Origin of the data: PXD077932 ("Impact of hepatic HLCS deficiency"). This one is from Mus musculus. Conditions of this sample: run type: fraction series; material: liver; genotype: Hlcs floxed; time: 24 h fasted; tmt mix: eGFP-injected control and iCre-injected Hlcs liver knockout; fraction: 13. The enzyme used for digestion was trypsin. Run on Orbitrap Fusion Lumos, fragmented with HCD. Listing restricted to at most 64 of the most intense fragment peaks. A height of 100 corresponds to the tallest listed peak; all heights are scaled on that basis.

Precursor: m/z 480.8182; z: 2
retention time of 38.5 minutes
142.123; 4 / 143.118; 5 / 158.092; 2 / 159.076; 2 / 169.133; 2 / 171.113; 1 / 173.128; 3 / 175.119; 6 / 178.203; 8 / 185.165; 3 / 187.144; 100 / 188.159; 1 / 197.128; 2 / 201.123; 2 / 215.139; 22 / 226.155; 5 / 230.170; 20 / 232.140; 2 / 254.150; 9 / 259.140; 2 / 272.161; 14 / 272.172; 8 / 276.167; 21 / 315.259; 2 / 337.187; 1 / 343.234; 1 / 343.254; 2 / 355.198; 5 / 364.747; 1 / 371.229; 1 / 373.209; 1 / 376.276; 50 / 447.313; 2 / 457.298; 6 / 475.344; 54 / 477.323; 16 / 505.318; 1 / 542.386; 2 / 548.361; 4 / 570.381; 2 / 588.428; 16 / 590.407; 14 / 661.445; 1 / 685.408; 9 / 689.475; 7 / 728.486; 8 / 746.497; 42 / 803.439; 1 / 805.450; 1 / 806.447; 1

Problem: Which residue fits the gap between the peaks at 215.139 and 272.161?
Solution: Gap: 57.022 | Match: glycine (G) | Residue mass: 57.021

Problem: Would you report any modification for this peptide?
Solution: Yes, modified as follows: a TMT 6/10/11-plex tag on K7.

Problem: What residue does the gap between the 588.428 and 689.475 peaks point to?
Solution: Subtraction gives 101.047, which matches the residue mass of threonine (T) (101.048).

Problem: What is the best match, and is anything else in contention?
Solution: TLGTIVK[TMT6plex] (confidence 0.98)

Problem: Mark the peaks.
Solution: [(143.118, "int(LG-CO)"), (159.076, "int(GT)"), (171.113, "int(LG)"), (187.144, "a2"), (197.128, "b2-H2O"), (215.139, "b2"), (230.170, "whole tag"), (254.150, "b3-H2O"), (272.161, "b3"), (355.198, "b4-H2O"), (364.747, "y5-H2O^2"), (371.229, "int(GTIV)"), (373.209, "b4"), (376.276, "y1"), (475.344, "y2"), (588.428, "y3"), (689.475, "y4"), (728.486, "y5-H2O"), (746.497, "y5")]

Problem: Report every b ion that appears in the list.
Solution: b2, b3 and b4.